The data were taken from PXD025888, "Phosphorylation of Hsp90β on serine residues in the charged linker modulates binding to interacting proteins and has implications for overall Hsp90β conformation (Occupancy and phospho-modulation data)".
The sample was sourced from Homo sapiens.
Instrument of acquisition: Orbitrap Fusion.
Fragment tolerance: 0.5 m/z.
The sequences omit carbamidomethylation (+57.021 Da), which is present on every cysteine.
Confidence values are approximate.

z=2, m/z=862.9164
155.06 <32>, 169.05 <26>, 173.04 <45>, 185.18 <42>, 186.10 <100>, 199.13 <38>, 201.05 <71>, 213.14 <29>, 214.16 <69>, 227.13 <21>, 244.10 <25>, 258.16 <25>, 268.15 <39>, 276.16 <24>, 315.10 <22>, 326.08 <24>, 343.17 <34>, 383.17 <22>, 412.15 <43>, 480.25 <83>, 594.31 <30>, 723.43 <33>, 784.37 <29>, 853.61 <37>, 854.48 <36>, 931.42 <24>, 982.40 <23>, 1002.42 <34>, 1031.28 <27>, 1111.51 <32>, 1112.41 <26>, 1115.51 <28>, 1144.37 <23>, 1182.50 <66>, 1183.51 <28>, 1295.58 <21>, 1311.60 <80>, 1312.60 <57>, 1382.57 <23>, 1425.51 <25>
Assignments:
* 155.06 = y1 +K[+8.0142]
* 268.15 = y2 +L
* 383.17 = y3 +D
* 480.25 = y4 +P
* 594.31 = y5 +N
* 723.43 = y6 +E
* 982.40 = y8 +QM
* 1111.51 = y9 +E
* 1182.50 = y10 +A
* 1295.58 = y11 +I
* 1382.57 = y12 +S
* 214.16 = b2 +NV
* 343.17 = b3 +E
* 1002.42 = b9
* 326.08 = b3-17
* 412.15 = b4-18
* 186.10 = a2
* 315.10 = a3
* 853.61 = precursor-18^2+
* 1112.41 = y9 isotope
* 1183.51 = y10 isotope
Possible sequences:
1) NVESIAEQMENPDLK[+8.0142] - 99%
Mods: a heavy SILAC label on K15
Explained intensity: 55%
Backbone bonds with an ion: 12 of 14
Protein's organism: Homo sapiens
Neutral mass: 1723.818 Da